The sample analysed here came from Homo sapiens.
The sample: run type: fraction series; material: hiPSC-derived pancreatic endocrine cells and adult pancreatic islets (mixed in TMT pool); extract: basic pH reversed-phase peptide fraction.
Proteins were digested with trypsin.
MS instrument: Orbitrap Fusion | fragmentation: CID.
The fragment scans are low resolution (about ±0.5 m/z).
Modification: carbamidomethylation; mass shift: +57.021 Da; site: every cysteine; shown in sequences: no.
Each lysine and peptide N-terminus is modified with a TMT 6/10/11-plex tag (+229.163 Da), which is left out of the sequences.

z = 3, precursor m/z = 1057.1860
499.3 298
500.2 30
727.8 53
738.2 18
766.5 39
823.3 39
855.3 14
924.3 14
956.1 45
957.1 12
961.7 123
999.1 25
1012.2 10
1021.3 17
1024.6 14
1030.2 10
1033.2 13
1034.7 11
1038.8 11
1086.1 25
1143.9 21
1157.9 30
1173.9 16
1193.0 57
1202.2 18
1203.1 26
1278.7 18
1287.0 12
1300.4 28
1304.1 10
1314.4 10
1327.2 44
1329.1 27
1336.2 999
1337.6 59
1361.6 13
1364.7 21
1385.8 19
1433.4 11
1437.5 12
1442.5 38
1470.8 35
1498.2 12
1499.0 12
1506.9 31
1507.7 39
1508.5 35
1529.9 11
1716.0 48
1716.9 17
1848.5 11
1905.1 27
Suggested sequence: GP(+15.99)P(+15.99)GPVGPP(+15.99)GLTGPAGEP(+15.99)GREGSP(+15.99)GADGPP(+15.99)GR, uncertain / GPP(+15.99)GP(+15.99)VGPP(+15.99)GLTGPAGEP(+15.99)GREGSP(+15.99)GADGPP(+15.99)GR, outside chance
The fragments leave the site open.
Peak labels, assuming the first: 499.3 is y5, 727.8 is y15^2, 1329.1 is y29^2, 1442.5 is y31^2, 961.7 is y31^3, 766.5 is b6, 823.3 is b7, 1716.0 is b17, 1086.1 is b21^2, 1157.9 is b23^2, 1336.2 is b27^2, 1364.7 is b28^2, 1327.2 is b27-18^2, 1716.9 is b17 isotope